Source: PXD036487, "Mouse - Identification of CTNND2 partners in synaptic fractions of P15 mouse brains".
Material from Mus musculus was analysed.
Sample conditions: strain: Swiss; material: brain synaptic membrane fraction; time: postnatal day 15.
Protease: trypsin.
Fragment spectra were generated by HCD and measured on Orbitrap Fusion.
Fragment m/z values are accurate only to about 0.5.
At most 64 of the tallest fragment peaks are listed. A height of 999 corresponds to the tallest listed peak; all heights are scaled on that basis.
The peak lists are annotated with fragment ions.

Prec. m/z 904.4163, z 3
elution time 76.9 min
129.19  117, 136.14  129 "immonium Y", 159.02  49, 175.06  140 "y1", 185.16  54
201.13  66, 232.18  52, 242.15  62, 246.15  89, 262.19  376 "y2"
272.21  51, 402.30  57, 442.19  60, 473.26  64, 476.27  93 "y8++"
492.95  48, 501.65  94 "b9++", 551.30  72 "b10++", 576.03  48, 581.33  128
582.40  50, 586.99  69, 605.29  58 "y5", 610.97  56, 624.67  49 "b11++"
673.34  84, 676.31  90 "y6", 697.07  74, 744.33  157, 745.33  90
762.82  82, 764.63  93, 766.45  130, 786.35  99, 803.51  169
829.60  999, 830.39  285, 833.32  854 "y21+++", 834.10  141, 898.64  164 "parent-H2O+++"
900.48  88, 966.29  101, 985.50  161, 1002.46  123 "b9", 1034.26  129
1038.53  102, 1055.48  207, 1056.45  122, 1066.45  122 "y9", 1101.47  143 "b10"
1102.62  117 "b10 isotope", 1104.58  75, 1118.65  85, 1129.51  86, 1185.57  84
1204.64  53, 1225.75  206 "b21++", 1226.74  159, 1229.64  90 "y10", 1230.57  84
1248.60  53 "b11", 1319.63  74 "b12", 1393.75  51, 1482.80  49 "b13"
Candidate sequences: {"VDMRDGQEAVFAYYDKFAVEDSR": 0.98}
Chemical formula: C119H175N31O40S | Monoisotopic mass: 2710.2333 Da | Error: -2.3 ppm | Share of listed intensity explained: 38% | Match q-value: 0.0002 | From protein: Tenascin-R (Tnr, Q8BYI9) | Taxon: Mus musculus | Neutral mass: 2710.227 Da | Order not shown by the fragments: V1-D2, M3-A9, K16-F17, V19-D21